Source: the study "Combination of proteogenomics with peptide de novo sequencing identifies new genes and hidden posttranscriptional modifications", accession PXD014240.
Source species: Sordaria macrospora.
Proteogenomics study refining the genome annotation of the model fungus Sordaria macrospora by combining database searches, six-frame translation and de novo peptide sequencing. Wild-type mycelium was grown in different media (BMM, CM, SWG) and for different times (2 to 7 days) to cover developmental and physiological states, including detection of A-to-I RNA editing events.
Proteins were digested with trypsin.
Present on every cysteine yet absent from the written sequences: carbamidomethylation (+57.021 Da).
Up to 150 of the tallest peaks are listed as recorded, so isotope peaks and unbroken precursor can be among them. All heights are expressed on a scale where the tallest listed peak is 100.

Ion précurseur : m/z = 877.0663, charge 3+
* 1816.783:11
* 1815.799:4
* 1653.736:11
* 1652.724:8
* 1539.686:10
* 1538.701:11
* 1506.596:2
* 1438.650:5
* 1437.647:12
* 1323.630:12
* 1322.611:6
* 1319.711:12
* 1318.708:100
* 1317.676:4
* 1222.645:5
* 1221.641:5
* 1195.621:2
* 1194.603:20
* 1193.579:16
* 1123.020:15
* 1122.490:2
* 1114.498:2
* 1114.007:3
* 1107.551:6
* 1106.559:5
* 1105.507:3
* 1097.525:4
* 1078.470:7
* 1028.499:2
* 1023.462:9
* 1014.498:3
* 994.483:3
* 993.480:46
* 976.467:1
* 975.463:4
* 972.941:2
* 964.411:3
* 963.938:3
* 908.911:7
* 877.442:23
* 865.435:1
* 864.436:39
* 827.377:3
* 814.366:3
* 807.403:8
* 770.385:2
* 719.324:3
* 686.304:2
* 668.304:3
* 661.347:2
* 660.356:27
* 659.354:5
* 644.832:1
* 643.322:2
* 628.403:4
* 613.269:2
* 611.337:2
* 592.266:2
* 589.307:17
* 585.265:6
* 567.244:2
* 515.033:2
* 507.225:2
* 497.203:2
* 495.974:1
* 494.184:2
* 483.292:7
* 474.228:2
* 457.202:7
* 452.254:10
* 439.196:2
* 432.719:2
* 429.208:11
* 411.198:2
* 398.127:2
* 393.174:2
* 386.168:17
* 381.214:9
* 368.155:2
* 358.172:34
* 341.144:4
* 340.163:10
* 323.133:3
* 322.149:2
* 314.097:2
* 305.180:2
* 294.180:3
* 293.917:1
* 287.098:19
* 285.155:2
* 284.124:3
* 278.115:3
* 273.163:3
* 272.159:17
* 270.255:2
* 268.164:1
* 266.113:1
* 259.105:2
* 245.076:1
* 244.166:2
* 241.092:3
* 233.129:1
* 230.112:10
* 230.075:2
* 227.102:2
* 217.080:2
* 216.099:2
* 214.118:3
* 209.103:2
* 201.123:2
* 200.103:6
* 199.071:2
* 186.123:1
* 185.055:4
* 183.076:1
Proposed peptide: N(+0.98)GGGVAQTQYNTDESIEGFAHASFK, secure
Modified residues: deamidation on N1
Elemental formula: C113H165N31O42
Matched intensity: 53%
From protein: Isocitrate dehydrogenase [NADP] (SMACR_06282, A0A8S8ZWI8)
Location: 225-249
Organism: Sordaria macrospora
Neutral mass: 2628.177 Da
Residues whose order the peaks leave open: N1-G3, F24-K25
Labelled peaks:
y2	294.180
y3	381.214
y4	452.254
y5	589.307
y6	660.356
y7	807.403
y8	864.436
y8++	432.719
y9	993.480
y10	1106.559
y11	1193.579
y12	1322.611
y13	1437.647
y13++	719.324
y14	1538.701
y15	1652.724
y16	1815.799
y20++	1122.490
b3	230.075
b4	287.098
b5	386.168
b6	457.202
b7	585.265
b8	686.304
b9	814.366
y6-NH3	643.322
y9-H2O	975.463
y17-NH3++	963.938
y19-NH3++	1078.470
y20-NH3++	1114.007
b5-H2O	368.155
b6-H2O	439.196
b7-H2O	567.244
b8-H2O	668.304
b15-NH3	1506.596
a4	259.105
a5	358.172
a6	429.208
internal TD-H2O	199.071
internal AQ	200.103
internal SI	201.123
internal AH	209.103
internal GGV	214.118
internal NT	216.099
internal TD	217.080
internal QT	230.112
internal DE	245.076
internal YN	278.115
internal GGVA	285.155
internal TQY	393.174
internal YNTD	494.184
y8 M+1	865.435
y9-H2O M+1	976.467
y9 M+1	994.483
y13 M+1	1438.650
y15 M+1	1653.736